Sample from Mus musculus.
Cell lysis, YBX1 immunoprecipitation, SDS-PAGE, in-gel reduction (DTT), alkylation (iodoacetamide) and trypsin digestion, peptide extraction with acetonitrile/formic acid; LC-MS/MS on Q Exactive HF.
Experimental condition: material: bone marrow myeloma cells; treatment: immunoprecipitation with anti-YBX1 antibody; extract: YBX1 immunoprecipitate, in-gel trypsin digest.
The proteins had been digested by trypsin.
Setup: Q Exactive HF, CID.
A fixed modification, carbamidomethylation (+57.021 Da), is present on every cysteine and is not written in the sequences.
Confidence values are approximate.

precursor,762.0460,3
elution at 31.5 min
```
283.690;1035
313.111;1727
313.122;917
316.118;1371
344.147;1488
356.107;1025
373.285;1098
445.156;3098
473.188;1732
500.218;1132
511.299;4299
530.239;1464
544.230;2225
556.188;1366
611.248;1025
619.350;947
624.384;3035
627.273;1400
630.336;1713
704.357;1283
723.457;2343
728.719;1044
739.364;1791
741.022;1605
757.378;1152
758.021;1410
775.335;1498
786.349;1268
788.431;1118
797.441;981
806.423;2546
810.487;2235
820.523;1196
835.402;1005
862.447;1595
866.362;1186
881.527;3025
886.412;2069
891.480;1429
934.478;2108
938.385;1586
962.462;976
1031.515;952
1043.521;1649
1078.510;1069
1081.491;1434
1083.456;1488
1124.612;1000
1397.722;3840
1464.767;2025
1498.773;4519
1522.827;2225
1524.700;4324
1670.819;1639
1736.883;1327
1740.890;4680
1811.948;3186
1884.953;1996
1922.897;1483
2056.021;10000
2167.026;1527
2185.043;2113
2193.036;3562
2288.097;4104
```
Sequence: VEDM[Oxidation]AE[Dehydrated]LTCLNEASVLHNLK, 0.60; VED[Dehydrated]M[Oxidation]AELTCLNEASVLHNLK, 0.15; VE[Dehydrated]DM[Oxidation]AELTCLNEASVLHNLK, 0.10
The doubt is over which residue is modified.
Peak annotations for the leading candidate:
511.299 y4
624.384 y5
723.457 y6
810.487 y7
881.527 y8
1124.612 y10
619.350 y11++
1397.722 y12
1498.773 y13
806.423 y14++
2056.021 y18
2185.043 y19
344.147 b3
786.349 b7
962.462 y17-NH3++
2167.026 y19-H2O